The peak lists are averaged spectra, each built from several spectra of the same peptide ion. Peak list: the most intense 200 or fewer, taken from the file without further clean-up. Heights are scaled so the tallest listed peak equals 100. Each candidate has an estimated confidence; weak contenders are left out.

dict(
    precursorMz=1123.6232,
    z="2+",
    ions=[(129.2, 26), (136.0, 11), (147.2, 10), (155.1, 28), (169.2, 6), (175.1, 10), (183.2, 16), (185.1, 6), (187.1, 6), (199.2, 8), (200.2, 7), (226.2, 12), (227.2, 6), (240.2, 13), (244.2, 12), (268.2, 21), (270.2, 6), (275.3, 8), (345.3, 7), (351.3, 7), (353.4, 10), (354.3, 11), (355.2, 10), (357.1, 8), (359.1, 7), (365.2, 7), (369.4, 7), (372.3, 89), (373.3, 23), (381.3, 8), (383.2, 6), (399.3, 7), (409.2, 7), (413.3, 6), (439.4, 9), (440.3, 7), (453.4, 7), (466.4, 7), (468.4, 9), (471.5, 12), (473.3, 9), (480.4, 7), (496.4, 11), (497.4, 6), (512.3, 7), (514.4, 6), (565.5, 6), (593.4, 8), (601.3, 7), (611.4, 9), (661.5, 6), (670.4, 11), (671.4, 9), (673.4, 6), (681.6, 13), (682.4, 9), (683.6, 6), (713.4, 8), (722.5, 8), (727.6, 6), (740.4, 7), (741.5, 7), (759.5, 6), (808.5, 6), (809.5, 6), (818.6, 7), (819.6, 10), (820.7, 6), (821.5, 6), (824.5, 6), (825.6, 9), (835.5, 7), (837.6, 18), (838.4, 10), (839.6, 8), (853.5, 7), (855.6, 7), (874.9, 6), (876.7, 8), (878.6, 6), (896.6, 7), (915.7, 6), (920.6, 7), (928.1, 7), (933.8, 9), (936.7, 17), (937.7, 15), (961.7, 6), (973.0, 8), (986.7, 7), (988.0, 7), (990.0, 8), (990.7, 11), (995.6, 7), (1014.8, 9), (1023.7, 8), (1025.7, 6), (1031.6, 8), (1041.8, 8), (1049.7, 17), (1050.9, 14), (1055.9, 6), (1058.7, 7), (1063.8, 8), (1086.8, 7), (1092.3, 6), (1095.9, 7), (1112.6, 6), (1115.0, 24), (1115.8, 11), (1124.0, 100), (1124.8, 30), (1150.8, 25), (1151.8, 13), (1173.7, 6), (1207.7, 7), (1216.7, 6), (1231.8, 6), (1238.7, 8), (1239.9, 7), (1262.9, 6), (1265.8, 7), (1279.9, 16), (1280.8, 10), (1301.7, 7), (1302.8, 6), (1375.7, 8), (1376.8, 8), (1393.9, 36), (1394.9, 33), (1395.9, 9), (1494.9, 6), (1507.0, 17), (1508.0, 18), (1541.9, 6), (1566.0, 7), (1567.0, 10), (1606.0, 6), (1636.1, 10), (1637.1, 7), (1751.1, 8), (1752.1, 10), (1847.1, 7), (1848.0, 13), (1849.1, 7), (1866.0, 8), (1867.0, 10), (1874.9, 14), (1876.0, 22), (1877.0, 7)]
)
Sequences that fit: {"GPILDDEINETIVRPLVPGAK": "confident, 99%"}
Molecular formula: C100H168N26O32 | Share of listed intensity explained: 46% | Bonds covered: 17 of 20 | Stretches of unproven order: G1-P2, P15-L16, G19-A20
Fragment annotation:
372.3 → y4
1393.9 → y13
1394.9 → y13 iso1
155.1 → b2
129.2 → y1-18
1150.8 → y11
1115.0 → prec-18(2+)
373.3 → y4 iso1
268.2 → b3
837.6 → y8
1508.0 → y14 iso1
936.7 → y9
1507.0 → y14
1049.7 → y10
1279.9 → y12
1874.9 → b17
1050.9 → y10 iso1
681.6 → y7
1151.8 → y11 iso1
240.2 → a3
1848.0 → y17-18
471.5 → y5
354.3 → y4-18
496.4 → b5
147.2 → y1
1752.1 → y16 iso1
1867.0 → y17 iso1
1280.8 → y12 iso1
1636.1 → y15
838.4 → y8 iso1
819.6 → y8-18
353.4 → a4
611.4 → b6
468.4 → a5
933.8 → y17(2+)
825.6 → a8
381.3 → b4
275.3 → y3
593.4 → b6-18
1751.1 → y16
1866.0 → y17
818.6 → y15(2+)
853.5 → b8
1637.1 → y15 iso1
740.4 → b7
1847.1 → a17
1566.0 → b14
835.5 → b8-18
453.4 → y5-18
820.7 → y8-18 iso1

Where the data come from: The specimen is from Zea mays. Tandem mass spectra were obtained by HCD. Fragments were measured at unit resolution, so match them within 0.5 m/z.